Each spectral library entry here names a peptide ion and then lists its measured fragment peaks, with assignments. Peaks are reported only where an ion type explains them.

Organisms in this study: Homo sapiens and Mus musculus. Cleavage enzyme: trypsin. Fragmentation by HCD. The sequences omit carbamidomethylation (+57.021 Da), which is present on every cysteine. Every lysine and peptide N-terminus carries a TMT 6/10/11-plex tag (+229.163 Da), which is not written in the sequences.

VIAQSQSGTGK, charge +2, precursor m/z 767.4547
(230.170 999) tag ion
(301.244 355) a1
(329.239 550) b1
(376.277 137) y1
(414.329 47) a2
(433.299 112) y2
(442.323 265) b2
(513.361 239) b3
(534.348 71) y3
(591.365 102) y4
(613.422 50) a4
(641.423 127) b4
(678.401 159) y5
(728.447 49) b5
(758.934 40) p-NH3²⁺
(806.461 49) y6
(856.514 44) b6
(893.493 180) y7
(1004.525 27) y8-NH3
(1021.555 94) y8
(1092.584 135) y9
(1205.672 101) y10
Confidence: 99%

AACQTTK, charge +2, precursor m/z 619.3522
(230.170 999) tag ion
(273.212 135) a1
(301.208 231) b1
(344.250 94) a2
(372.245 139) b2
(376.276 333) y1
(477.324 102) y2
(504.278 45) a3
(532.274 119) b3
(578.370 125) y3
(610.841 99) p-NH3²⁺
(660.335 102) b4
(689.404 31) y4-NH3
(706.430 73) y4
(866.460 109) y5
(937.497 156) y6
Confidence: 99%

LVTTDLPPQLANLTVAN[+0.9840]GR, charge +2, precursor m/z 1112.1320
(158.092 62) y1-NH3
(175.119 131) y1
(215.113 45) y2-NH3
(226.119 49) internal PQ
(230.170 999) tag ion
(232.140 773) y2
(315.260 277) a1
(323.171 102) internal PPQ
(330.142 40) y3-NH3
(343.255 595) b1
(347.168 146) y3
(414.331 55) a2
(436.256 112) internal LPPQ
(442.323 267) b2
(507.292 44) internal PPQLA
(543.370 140) b3
(621.338 64) internal PPQLAN
(644.415 70) b4
(759.444 980) b5
(844.531 67) a6
(845.456 37) y8
(872.528 290) b6
(969.588 43) b7
(1194.693 36) b9
(1254.672 105) y12
(1333.712 39) y13-H2O
(1351.725 361) y13
(1464.814 246) y14
(1579.848 61) y15
(1781.935 36) y17
(1881.011 66) y18
Confidence: 99%